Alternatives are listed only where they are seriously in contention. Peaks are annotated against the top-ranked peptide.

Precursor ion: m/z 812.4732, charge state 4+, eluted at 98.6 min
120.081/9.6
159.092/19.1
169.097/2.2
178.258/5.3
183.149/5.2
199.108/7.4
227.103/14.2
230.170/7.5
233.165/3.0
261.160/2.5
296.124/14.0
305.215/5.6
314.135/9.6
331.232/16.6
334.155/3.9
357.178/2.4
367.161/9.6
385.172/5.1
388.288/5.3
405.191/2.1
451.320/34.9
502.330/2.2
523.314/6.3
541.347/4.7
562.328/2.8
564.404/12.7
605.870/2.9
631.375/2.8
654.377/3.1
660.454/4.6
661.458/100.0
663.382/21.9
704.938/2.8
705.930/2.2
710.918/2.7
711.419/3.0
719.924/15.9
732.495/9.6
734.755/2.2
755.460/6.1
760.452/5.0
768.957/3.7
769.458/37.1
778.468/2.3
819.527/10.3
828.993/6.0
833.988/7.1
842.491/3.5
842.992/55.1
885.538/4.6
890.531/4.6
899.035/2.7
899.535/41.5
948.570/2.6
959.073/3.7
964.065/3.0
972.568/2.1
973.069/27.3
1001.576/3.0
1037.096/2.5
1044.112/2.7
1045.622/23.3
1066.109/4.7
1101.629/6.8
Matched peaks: y(1) = 451.32 | y(2) = 564.40 | y(3) = 661.46 | y(3)++ = 331.23 | y(4) = 732.50 | y(5) = 819.53 | y(6) = 948.57 | y(7) = 1045.62 | y(7)++ = 523.31 | b(4)++ = 541.35 | b(5)++ = 605.87 | b(6)++ = 663.38 | b(7)++ = 719.92 | b(8)++ = 769.46 | b(9)++ = 842.99 | b(9)+++ = 562.33 | b(10)++ = 899.54 | b(11)++ = 973.07 | b(12)++ = 1066.11 | b(13)++ = 1101.63 | b(13)+++ = 734.76 | b(3)-H2O = 631.38 | b(6)-H2O++ = 654.38 | b(7)-H2O++ = 710.92 | b(8)-H2O++ = 760.45 | b(9)-H2O++ = 833.99 | b(10)-H2O++ = 890.53 | b(11)-H2O++ = 964.07 | internal AP = 169.10 | internal PE-CO = 199.11 | internal PE = 227.10 | internal FI-CO = 233.17 | internal FI = 261.16 | internal PES-H2O = 296.12 | internal PES = 314.14 | internal FW = 334.16 | internal APES = 385.17 | internal FWA = 405.19 | immonium F = 120.08 | immonium W = 159.09 | cleaved tag = 305.22 | b(7)-H2O++ isotope = 711.42
Candidate sequences:
  ESK[+304.2071]K[+304.2071]EDLVFIFWAPESAPLK[+304.2071] (almost certain, 99%)
Elemental formula: C135[13C]21H243N27[15N]6O40 | Monoisotopic mass: 3245.8522 Da | Mass error: +3.5 ppm | Matched intensity: 86% | Bond coverage: 16 of 19 | From protein: Cofilin-2 (Cfl2, P45591) | Protein positions: 93-112 | Organism: Mus musculus | Precursor neutral mass: 3245.864 Da

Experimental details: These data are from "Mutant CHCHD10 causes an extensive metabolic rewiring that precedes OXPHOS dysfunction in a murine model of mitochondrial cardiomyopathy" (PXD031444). The sample comes from Mus musculus. The sample: material: heart. The digestion used trypsin. Measured on Orbitrap Fusion Lumos (HCD).